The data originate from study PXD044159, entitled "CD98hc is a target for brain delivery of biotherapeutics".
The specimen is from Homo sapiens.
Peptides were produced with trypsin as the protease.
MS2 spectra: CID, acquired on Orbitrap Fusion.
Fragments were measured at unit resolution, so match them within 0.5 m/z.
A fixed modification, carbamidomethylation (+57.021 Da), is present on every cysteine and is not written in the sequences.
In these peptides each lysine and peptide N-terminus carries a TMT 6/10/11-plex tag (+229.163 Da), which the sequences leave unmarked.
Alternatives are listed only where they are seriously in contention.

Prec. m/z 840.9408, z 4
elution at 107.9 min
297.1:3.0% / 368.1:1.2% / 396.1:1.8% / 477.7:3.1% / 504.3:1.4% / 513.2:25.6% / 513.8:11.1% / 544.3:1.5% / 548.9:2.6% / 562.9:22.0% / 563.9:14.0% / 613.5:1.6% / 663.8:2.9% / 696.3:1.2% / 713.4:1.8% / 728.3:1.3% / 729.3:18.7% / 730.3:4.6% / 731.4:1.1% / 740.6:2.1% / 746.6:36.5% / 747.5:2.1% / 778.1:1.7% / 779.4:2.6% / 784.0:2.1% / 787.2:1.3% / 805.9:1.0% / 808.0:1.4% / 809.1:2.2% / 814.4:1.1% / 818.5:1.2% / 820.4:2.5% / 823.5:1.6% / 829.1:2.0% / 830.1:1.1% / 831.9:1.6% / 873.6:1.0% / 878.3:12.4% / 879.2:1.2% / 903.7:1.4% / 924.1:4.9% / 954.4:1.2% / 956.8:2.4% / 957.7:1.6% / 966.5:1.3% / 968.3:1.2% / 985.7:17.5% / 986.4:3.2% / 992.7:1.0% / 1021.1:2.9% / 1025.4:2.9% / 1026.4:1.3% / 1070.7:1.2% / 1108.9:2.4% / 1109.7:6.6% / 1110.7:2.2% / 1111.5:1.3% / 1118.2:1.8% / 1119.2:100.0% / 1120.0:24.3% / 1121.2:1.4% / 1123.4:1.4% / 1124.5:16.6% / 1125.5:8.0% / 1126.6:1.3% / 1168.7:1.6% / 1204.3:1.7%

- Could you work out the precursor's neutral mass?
  That works out to 3359.734 Da: (m/z − 1.00728) × 4.

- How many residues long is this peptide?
  28 residues in total.

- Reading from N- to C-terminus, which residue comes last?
  That is lysine (K).

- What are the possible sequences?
  DAQGQPQAVPVAGDENEVTVPGLDPDRK, probability 99%

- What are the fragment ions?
  663.8 (y10++) | 956.8 (y15++) | 985.7 (y16++) | 1021.1 (y17++) | 1119.2 (y19++) | 746.6 (y19+++) | 779.4 (y20+++) | 878.3 (y23+++) | 729.3 (b5) | 1025.4 (b8) | 513.2 (b8++) | 1124.5 (b9) | 562.9 (b9++) | 1108.9 (b20-H2O++) | 730.3 (b5 M+1) | 1026.4 (b8 M+1) | 1125.5 (b9 M+1)

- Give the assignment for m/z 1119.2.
  Peak at m/z 1119.2, assigned y19++: the last 19 residues (PVAGDENEVTVPGLDPDRK), charge 2+.

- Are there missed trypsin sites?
  The enzyme failed to cut after R27, giving a count of 1.

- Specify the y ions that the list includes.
  y10, y15, y16, y17, y19, y20 and y23.